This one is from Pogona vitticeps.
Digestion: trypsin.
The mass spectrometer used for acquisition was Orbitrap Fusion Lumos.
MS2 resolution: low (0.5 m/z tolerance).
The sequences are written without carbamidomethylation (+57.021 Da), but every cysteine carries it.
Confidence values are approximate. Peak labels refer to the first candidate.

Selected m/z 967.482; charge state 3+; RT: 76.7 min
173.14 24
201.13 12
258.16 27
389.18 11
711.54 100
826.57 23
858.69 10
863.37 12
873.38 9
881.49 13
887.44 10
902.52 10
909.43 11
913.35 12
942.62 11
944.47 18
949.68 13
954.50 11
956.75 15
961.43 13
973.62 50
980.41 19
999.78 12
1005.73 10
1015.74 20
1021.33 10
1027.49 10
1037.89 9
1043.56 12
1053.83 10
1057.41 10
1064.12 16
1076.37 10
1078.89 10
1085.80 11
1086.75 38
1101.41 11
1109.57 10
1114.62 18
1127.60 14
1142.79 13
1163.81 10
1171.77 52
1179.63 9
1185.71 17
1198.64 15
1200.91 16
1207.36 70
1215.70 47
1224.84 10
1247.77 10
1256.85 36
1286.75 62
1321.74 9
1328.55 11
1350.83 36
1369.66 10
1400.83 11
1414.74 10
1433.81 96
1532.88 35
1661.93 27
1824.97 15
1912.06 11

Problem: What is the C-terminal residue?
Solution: Arginine (R).

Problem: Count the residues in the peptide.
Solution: Length: 26 residues.

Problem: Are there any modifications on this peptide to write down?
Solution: The answer is no.

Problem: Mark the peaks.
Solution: [(173.14, "a2"), (201.13, "b2"), (258.16, "b3"), (389.18, "b4"), (711.54, "y6"), (826.57, "y7"), (913.35, "y15^2"), (956.75, "y16^2"), (973.62, "y8"), (1021.33, "y17^2"), (1037.89, "b19^2"), (1076.37, "b11"), (1085.80, "y18^2"), (1086.75, "y9"), (1171.77, "y20^2"), (1207.36, "y21^2"), (1215.70, "y10"), (1247.77, "y22-H2O^2"), (1256.85, "y22^2"), (1286.75, "y11"), (1350.83, "y24^2"), (1433.81, "y12"), (1532.88, "y13"), (1661.93, "y14"), (1824.97, "y15"), (1912.06, "y16")]

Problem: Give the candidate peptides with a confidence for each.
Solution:
#1 TVGMVAGDEESYEVFAEIFDPVIKVR: 99%

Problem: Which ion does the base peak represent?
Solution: At m/z 711.54 the ion is y6, which denotes the last 6 residues (PVIKVR), charge 1+.

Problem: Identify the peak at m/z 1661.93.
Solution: Assignment for m/z 1661.93: y14, i.e. the last 14 residues (EVFAEIFDPVIKVR), charge 1+.

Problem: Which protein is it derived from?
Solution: Creatine kinase S-type, mitochondrial (CKMT2, A0A6J0TID5), residues 105 to 130.